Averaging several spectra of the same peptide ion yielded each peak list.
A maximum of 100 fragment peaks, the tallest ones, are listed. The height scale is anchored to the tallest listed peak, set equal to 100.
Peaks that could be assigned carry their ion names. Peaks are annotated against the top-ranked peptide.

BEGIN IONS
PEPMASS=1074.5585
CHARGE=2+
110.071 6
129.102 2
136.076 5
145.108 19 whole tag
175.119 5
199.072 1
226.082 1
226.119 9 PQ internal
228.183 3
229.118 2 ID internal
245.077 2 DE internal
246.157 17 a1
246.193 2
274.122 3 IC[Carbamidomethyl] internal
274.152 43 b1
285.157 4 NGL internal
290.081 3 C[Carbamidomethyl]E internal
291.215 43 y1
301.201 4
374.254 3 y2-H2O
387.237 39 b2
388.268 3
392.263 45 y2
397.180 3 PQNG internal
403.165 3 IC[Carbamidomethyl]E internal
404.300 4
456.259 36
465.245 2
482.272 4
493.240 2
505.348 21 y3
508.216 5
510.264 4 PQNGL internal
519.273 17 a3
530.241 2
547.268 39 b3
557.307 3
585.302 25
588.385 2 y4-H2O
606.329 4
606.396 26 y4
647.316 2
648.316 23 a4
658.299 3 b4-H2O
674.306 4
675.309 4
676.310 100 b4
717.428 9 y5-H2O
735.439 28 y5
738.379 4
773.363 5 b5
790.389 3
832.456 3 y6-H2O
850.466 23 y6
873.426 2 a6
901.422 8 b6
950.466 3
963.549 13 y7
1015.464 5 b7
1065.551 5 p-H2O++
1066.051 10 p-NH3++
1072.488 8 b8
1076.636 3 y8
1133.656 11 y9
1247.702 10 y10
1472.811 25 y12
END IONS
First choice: [iTRAQ4plex]-EIC[Carbamidomethyl]EPQNGLIDETLTK[iTRAQ4plex]
Confidence in the match: very strong
Calculated mass: 2147.1024 Da; Matched intensity: 82%; Cleavages seen: 15 of 15

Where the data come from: Source organism: Plasmodium falciparum. Peptides were fragmented with HCD.